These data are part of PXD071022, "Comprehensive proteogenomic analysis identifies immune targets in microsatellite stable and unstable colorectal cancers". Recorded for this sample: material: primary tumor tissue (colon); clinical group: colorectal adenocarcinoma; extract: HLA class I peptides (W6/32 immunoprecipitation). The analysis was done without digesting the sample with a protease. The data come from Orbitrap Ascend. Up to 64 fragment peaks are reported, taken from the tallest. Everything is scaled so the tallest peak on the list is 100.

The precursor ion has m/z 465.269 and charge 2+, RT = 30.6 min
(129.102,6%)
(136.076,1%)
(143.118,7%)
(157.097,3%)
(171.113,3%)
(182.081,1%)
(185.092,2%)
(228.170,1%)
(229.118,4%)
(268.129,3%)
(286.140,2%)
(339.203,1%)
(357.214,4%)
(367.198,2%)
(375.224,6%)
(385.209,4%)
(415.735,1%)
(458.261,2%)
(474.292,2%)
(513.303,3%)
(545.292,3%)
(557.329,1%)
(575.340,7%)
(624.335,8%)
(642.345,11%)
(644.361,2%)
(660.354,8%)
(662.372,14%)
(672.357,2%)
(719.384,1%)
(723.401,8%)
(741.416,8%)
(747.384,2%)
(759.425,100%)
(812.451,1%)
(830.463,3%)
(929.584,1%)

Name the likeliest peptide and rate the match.
VAPSTVKEV
Est. probability: 0.99

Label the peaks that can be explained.
759.425	y7
662.372	y6
642.345	int PSTVKE
741.416	y7-H2O
575.340	y5
143.118	a2
375.224	y3
385.209	int PSTV
229.118	y2-H2O
357.214	y3-H2O
513.303	int PSTVK
171.113	b2
157.097	int PS-CO
830.463	y8
268.129	int PST-H2O
185.092	int PS
474.292	y4
286.140	int PST
458.261	int TVKE
644.361	y6-H2O
557.329	y5-H2O
415.735	y8++
228.170	int VK
812.451	b8

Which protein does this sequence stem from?
Microtubule-associated protein 4 (MAP4, P27816), residues 492 to 500.

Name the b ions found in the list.
b2 and b8.